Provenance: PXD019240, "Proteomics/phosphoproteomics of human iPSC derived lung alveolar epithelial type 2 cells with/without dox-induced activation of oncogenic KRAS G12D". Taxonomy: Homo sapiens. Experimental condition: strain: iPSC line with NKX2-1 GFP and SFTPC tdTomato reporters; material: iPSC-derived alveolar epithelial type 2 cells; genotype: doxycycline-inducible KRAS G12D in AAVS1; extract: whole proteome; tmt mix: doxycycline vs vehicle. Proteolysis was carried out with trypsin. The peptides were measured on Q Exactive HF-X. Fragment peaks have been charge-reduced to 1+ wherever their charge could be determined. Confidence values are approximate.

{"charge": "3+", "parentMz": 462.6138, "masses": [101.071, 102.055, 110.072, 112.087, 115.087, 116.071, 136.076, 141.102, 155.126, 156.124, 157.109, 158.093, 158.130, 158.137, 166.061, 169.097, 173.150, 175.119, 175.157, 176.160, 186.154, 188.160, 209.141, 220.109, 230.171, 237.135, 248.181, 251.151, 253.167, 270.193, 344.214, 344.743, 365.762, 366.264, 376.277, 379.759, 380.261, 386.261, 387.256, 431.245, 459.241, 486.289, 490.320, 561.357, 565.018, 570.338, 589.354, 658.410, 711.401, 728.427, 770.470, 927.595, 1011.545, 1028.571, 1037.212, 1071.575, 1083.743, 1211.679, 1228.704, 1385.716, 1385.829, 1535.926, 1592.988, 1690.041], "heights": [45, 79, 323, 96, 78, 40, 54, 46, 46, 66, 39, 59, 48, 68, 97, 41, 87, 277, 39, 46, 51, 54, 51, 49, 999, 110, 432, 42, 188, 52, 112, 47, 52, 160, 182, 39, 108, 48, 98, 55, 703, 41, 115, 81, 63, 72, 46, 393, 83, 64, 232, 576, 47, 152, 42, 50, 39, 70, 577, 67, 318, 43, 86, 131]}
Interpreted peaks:
* 112.087 = imm R-17
* 230.171 = intact tag
* 344.214 = b(1)
* 376.277 = y(1)
* 431.245 = a(2)
* 459.241 = b(2)
* 490.320 = y(2)
* 561.357 = y(3)
* 658.410 = y(4)
* 711.401 = b(4)-17
* 728.427 = b(4)
* 927.595 = y(6)
* 1385.829 = p
Sequence: [+229.1629]-NDLRPANK[+229.1629], probability 99%
Error: +0.2 ppm
Share of listed intensity explained: 43%
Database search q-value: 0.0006
Source protein: Nuclear cap-binding protein subunit 3 (NCBP3, Q53F19)
Position in protein: 244-251
Precursor neutral mass: 1384.820 Da
Order taken from the database: L3-R4